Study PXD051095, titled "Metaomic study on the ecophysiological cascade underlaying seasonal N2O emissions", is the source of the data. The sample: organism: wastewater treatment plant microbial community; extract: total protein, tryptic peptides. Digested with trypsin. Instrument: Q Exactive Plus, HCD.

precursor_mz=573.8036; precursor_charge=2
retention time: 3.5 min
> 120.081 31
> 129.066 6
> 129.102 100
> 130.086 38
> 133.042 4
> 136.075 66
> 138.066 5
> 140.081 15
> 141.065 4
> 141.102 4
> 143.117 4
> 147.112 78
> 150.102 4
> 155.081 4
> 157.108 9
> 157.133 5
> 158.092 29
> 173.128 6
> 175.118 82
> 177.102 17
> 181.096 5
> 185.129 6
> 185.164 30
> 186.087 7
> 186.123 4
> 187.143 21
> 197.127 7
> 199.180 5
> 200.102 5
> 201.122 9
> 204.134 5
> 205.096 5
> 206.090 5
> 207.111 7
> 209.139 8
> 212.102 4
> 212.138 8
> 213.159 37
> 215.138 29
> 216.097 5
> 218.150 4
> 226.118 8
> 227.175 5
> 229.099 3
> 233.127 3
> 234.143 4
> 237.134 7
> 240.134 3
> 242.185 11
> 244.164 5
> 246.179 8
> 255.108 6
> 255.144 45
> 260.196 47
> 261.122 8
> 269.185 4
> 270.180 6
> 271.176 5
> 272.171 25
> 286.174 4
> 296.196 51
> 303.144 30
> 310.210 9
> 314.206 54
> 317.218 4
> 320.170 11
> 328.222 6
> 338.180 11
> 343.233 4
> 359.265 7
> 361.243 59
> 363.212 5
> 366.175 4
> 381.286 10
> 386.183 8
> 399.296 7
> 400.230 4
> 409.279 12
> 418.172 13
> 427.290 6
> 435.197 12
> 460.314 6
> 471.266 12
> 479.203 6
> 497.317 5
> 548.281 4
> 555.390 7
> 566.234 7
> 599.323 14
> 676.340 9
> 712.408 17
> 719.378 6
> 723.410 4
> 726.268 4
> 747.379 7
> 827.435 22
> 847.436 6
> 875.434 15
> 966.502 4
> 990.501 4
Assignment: YRDIQAQPR, 99%
Chemical formula: C49H79N17O15
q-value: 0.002
Protein match: Respiratory nitrate reductase 2 alpha chain (narZ, A0A080LUI5)
Observed mass: 1145.593 Da
Interpreted peaks: Y immonium (136.075), y1-H2O+ (157.108), y1-NH3+ (158.092), y1+ (175.118), y2-NH3+ (255.144), y2+ (272.171), b2-NH3+ (303.144), b2+ (320.170), y3+ (400.230), b3-NH3+ (418.172), b3+ (435.197), y4+ (471.266), b4+ (548.281), y5+ (599.323), b5+ (676.340), y6+ (712.408), a6+ (719.378), b6+ (747.379), y7+ (827.435), a7+ (847.436), b7+ (875.434), y8-NH3+ (966.502)